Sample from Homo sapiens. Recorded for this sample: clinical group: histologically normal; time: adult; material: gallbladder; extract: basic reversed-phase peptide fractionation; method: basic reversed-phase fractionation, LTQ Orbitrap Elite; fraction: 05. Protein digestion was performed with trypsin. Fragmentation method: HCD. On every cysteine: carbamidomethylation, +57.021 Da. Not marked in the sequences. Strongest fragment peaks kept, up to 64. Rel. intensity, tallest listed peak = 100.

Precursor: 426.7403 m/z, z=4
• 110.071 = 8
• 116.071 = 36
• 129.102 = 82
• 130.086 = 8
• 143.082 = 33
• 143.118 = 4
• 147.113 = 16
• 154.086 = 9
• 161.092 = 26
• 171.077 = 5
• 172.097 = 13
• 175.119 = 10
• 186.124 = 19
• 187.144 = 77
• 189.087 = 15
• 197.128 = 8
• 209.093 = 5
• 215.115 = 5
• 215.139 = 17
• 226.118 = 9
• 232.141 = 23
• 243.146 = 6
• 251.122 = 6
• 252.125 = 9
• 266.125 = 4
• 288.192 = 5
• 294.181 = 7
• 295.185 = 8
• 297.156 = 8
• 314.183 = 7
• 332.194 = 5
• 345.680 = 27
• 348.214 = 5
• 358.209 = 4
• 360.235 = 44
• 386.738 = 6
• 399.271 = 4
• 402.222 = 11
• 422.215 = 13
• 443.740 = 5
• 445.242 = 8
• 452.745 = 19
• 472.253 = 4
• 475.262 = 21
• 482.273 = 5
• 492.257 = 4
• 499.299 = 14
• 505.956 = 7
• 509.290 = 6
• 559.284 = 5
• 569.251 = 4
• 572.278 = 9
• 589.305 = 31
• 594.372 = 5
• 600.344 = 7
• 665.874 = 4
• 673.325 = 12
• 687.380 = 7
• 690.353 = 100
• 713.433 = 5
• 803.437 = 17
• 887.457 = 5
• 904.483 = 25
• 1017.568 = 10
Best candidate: STGKANKITITNDKGR (confidence 99%)
Modified residues: none; Molecular formula: C70H126N24O25; Intensity explained: 63%; Observed mass: 1702.932 Da; Residues whose order the peaks leave open: S1-T2, G3-K4
Annotation:
mz,ion
161.092,a2+
171.077,b2-H2O+
175.119,y1+
186.124,int(GK)
187.144,int(IT-CO)
189.087,b2+
197.128,int(IT-H2O)
215.115,y2-NH3+
215.139,int(IT)
232.141,y2+
243.146,int(NK)
314.183,int(KAN)
345.680,y6++
358.209,int(TGKA)
360.235,y3+
402.222,y7++
443.740,y8-H2O++
445.242,b5+
452.745,y8++
475.262,y4+
505.956,y14+++
509.290,y9++
559.284,b6+
572.278,y5-NH3+
589.305,y5+
665.874,y12++
673.325,y6-NH3+
687.380,b7+
690.353,y6+
803.437,y7+
887.457,y8-NH3+
904.483,y8+
1017.568,y9+